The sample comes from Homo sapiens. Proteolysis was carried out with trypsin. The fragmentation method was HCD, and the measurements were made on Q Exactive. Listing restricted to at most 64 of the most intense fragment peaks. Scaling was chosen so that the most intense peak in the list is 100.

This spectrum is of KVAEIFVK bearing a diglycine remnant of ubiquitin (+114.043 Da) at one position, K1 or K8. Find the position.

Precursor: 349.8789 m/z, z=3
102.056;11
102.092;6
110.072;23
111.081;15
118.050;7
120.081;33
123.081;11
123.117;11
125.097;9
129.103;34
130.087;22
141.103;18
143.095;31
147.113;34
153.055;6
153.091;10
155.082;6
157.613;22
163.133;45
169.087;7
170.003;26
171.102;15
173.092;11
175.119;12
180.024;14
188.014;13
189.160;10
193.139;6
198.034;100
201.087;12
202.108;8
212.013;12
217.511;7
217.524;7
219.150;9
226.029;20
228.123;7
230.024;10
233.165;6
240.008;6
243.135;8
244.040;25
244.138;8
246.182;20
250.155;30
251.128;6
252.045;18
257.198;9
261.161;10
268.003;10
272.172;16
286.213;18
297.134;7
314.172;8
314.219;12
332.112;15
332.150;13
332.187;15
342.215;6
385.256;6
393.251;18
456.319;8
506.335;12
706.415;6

It is K1, and not K8, that fits y_1 at 147.113, y_2 at 246.182 and y_3 at 393.251. Site: K1. Peptide: K(gg)VAEIFVK.

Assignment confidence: secure, 99%
Matched peaks: {"102.056": "imm. E", "120.081": "imm. F", "129.103": "y_1-H2O", "130.087": "y_1-NH3", "147.113": "y_1", "246.182": "y_2", "314.219": "a_2", "342.215": "b_2", "385.256": "a_3", "393.251": "y_3", "506.335": "y_4", "706.415": "y_6"}